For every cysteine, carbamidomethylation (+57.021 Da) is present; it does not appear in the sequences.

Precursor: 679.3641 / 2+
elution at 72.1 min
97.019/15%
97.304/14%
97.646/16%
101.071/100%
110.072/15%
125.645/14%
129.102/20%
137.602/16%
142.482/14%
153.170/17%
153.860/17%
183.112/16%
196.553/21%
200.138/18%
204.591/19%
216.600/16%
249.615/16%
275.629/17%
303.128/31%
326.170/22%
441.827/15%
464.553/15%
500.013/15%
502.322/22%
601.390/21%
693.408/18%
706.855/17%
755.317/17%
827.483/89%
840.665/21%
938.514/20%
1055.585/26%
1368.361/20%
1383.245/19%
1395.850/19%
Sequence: SSQVEPEVLLEK, probability 85%
PTMs: none; Formula: C59H100N14O22; Explained intensity: 45%; Bonds covered: 4 of 11; Measured neutral mass: 1356.714 Da; Specificity: one end was not made by the enzyme; Order not shown by the fragments: S1-Q3, V4-E5, P6-E7, L9-K12
Marked peaks:
m/z 101.07: imm(Q)
m/z 129.10: y1-H2O
m/z 303.13: b3
m/z 326.17: internal VEP
m/z 502.32: y4
m/z 601.39: y5
m/z 827.48: y7
m/z 938.51: y8-H2O
m/z 1055.59: y9

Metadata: Origin (species): Sparus aurata. Protease used: trypsin. Acquisition instrument: Q Exactive.